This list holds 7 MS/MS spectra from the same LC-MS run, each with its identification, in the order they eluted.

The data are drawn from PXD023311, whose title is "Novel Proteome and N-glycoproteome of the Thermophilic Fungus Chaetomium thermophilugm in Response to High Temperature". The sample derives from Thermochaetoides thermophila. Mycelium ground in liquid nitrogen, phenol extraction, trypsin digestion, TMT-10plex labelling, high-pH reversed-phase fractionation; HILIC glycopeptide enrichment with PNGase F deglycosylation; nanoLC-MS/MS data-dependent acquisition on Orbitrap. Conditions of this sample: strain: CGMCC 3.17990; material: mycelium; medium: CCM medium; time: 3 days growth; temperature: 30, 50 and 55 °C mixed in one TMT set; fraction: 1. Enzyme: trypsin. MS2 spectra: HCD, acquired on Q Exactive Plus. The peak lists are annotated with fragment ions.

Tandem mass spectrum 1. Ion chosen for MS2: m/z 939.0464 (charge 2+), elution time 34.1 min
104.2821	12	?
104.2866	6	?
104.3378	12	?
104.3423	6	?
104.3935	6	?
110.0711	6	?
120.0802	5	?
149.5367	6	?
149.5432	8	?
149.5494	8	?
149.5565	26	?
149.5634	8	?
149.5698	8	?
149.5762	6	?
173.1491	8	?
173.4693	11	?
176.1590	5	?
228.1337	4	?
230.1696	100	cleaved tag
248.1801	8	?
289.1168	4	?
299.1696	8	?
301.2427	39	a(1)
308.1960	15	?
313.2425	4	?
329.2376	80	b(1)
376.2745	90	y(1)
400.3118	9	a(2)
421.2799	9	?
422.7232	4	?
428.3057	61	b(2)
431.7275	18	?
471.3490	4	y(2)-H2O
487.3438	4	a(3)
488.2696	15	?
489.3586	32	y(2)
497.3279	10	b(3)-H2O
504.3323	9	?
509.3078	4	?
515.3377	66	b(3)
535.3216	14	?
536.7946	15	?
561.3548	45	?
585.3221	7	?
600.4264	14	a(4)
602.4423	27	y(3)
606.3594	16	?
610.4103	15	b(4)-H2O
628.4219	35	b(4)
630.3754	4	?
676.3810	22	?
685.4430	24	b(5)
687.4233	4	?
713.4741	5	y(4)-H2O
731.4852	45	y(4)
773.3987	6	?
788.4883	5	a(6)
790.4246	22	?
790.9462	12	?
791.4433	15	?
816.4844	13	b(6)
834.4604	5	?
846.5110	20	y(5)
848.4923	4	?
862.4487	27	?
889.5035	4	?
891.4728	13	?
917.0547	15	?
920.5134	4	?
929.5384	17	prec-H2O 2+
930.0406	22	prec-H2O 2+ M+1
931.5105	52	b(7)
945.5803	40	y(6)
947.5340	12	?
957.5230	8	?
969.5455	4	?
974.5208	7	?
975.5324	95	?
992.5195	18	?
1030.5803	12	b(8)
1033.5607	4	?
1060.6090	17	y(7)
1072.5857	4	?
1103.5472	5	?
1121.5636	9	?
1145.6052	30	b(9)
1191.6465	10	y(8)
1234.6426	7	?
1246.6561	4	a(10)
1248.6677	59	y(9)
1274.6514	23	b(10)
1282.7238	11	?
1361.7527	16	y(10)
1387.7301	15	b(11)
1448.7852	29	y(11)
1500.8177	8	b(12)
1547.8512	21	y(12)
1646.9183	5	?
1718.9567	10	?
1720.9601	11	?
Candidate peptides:
1. [TMT6plex]-VVSIGMDVDELLK[TMT6plex] selected as M+1 99%

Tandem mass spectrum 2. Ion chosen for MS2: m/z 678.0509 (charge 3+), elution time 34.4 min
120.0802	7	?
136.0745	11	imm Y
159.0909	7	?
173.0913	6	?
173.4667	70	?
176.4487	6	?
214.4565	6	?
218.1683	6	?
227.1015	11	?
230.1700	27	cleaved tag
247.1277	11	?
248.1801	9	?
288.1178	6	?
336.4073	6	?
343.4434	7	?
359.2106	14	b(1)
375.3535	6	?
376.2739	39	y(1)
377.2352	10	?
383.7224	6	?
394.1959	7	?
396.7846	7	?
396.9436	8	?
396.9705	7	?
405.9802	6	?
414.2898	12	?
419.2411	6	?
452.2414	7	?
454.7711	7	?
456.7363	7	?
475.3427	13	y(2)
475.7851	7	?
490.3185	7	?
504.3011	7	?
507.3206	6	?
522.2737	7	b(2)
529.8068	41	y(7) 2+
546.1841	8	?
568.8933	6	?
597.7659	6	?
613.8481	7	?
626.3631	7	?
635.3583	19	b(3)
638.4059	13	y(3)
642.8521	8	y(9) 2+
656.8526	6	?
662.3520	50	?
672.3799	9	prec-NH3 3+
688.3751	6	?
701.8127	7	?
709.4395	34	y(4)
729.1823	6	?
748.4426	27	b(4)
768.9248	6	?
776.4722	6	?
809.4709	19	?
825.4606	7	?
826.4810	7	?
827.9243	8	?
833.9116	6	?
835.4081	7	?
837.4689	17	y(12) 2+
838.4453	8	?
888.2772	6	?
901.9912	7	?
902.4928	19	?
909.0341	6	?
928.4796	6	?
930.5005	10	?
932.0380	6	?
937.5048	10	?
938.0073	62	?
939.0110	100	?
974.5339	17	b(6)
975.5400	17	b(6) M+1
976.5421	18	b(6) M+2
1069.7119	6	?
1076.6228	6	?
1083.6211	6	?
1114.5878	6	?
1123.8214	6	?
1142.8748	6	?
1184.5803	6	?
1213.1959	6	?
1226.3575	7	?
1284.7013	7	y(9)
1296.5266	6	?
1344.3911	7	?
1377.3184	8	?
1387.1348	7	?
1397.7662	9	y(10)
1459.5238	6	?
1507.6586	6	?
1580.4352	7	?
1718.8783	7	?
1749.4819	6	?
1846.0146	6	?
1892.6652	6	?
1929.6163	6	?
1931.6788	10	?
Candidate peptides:
1. [TMT6plex]-EYILPEVLDAYVK[TMT6plex] with a sodium ion in place of a proton (+21.982 Da) (unlocalised) 90%

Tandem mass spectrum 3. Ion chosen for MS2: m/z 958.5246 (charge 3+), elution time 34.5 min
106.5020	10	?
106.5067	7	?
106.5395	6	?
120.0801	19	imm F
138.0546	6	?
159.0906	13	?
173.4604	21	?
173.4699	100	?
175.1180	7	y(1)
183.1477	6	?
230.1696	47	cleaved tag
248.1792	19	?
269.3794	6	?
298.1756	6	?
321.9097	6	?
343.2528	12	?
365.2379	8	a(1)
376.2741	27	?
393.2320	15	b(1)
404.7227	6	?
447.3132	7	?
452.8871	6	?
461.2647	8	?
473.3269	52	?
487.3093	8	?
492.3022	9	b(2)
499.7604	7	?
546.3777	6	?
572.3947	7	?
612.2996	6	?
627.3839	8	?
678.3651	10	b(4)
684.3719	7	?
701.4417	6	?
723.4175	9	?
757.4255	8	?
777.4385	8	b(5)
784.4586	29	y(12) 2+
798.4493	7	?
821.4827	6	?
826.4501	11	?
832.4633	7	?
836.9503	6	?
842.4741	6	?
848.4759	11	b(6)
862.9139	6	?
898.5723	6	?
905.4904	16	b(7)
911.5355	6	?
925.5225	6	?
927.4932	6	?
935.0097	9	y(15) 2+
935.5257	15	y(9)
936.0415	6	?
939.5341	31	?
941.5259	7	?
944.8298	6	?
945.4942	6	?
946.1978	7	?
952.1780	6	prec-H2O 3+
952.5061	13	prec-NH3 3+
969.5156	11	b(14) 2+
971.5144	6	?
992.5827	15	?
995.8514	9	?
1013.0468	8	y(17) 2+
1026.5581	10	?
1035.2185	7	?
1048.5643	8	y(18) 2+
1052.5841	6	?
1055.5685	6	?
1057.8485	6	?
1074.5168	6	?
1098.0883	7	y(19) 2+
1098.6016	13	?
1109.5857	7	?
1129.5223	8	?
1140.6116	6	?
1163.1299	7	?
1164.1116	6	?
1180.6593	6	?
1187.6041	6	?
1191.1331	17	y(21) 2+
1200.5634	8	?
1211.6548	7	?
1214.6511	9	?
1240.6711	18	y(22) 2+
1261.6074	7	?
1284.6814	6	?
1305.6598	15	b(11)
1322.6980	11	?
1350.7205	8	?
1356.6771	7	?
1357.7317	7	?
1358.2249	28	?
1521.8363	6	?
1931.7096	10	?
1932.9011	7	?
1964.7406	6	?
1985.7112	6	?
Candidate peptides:
1. [TMT6plex]-YVGEVAGVGEDK[TMT6plex]FQLFASAITGR selected as M+1 90%

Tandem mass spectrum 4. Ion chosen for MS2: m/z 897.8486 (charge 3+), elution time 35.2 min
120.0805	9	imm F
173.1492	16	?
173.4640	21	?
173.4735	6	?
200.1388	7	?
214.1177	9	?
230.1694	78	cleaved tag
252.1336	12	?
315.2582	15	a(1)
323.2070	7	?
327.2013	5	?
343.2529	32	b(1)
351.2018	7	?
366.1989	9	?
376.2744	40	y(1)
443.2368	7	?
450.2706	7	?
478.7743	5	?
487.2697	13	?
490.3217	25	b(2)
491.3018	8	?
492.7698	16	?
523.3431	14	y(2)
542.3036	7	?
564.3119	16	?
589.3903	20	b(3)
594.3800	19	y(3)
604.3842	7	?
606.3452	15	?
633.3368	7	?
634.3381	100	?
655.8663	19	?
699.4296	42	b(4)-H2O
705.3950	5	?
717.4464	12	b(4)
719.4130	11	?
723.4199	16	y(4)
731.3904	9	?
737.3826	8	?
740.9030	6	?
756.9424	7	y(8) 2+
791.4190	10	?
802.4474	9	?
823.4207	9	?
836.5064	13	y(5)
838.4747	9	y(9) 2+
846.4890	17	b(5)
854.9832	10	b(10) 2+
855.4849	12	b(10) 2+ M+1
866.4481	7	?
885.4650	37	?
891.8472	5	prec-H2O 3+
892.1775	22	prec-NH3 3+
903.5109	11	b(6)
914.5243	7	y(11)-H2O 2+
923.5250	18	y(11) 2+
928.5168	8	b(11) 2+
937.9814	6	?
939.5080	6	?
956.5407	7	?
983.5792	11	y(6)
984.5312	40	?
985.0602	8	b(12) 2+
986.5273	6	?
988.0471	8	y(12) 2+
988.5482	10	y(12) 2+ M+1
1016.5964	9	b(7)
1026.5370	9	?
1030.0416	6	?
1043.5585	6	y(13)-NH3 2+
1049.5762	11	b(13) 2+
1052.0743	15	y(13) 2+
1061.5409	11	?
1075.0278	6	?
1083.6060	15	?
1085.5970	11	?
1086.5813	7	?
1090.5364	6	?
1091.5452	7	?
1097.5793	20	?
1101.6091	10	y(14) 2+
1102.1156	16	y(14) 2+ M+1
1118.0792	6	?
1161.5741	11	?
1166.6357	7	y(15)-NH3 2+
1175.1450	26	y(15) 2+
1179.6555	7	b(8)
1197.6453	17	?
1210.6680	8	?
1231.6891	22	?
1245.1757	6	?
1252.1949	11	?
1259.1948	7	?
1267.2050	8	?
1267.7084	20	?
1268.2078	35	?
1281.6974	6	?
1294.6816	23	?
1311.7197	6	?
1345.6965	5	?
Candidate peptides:
1. [TMT6plex]-IFVQEGIYD[Carbamidomethyl]K[TMT6plex]FLEAFK[TMT6plex] 85%

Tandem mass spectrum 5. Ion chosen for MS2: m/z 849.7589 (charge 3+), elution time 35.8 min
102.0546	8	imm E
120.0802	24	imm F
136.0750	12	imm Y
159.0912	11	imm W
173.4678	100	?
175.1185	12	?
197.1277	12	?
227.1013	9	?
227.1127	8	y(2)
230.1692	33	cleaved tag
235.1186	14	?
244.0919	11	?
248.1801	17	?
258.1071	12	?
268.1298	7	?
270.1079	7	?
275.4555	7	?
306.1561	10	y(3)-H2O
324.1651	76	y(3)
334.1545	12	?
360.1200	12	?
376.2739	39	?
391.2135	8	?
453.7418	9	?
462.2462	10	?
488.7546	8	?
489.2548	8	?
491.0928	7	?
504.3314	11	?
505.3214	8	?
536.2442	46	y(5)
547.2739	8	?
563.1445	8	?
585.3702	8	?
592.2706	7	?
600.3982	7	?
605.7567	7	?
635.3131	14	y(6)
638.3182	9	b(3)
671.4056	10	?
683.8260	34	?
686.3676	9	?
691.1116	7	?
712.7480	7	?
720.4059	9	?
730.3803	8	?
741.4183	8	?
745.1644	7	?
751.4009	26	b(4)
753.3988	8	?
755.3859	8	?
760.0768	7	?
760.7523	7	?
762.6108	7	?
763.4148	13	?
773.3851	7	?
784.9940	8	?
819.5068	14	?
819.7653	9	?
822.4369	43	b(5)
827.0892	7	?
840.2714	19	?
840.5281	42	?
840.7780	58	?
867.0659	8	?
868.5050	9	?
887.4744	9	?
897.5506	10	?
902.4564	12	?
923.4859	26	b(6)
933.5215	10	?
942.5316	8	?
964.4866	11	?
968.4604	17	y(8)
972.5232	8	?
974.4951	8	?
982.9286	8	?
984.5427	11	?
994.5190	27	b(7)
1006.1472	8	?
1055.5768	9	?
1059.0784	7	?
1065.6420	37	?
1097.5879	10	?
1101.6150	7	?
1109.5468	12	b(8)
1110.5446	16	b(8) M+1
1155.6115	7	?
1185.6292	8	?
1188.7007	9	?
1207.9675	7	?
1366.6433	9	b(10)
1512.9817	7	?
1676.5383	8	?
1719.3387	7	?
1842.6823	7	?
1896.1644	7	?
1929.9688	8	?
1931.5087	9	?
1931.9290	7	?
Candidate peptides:
1. [TMT6plex]-YNMLATADQELVFWVPDPHA selected as M+1 99%

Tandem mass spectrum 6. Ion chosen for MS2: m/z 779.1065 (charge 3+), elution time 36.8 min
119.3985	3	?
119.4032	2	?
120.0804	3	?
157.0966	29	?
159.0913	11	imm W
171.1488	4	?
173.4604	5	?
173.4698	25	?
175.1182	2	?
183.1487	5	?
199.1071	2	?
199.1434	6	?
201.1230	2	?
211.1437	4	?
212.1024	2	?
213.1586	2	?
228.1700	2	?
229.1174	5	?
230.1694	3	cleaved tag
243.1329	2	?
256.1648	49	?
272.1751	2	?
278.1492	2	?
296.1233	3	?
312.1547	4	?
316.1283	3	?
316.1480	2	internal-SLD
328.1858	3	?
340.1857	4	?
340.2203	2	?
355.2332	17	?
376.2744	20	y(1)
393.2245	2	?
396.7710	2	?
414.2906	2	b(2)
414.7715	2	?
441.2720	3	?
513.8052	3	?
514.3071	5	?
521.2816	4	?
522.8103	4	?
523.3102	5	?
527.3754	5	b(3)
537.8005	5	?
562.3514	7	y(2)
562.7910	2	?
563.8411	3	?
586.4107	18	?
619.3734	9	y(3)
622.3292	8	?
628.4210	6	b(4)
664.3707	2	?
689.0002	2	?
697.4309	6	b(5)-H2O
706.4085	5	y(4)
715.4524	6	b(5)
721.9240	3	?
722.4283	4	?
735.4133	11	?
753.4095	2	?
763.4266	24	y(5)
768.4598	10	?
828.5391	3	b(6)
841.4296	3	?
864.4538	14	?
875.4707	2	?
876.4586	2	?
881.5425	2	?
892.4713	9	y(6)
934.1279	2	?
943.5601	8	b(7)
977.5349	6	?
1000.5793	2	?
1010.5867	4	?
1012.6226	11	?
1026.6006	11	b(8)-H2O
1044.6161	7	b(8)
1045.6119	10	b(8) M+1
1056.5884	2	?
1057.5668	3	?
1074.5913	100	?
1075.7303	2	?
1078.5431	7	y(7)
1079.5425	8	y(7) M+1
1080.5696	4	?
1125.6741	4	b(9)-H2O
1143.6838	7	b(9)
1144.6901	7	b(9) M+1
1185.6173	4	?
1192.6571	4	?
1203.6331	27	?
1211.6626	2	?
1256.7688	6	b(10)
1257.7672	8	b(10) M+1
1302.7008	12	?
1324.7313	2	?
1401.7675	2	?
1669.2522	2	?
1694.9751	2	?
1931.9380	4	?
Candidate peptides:
1. [TMT6plex]-ALLTSLDTVLWEGSGWK[TMT6plex] selected as M+1 99%

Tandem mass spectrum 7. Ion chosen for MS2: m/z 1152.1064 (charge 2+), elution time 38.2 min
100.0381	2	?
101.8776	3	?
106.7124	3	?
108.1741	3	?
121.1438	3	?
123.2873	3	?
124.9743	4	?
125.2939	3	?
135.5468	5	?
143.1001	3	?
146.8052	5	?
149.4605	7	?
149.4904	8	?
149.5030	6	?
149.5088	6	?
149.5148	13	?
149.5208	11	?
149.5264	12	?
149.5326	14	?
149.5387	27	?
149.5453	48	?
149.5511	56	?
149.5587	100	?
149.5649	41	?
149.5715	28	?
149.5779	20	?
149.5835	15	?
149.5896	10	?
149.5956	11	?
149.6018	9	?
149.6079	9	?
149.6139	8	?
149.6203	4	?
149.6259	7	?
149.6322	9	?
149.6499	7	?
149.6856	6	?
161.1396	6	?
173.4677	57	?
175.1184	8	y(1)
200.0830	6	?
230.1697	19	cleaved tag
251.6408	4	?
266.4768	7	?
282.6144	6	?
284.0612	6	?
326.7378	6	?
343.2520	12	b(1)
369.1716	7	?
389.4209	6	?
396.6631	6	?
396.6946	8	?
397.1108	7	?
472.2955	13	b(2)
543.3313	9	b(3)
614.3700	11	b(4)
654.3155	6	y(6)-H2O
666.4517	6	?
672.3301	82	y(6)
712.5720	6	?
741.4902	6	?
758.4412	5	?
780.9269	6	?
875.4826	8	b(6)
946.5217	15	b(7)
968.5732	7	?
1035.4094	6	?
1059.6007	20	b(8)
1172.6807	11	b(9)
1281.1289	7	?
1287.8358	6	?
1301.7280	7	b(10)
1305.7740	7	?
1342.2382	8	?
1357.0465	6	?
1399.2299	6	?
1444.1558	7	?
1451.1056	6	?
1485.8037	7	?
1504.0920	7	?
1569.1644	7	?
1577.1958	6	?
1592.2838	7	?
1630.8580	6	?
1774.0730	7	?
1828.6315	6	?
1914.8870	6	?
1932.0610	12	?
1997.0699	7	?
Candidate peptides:
1. [TMT6plex]-IEAAFNALLELTDPEAAER selected as M+1 99%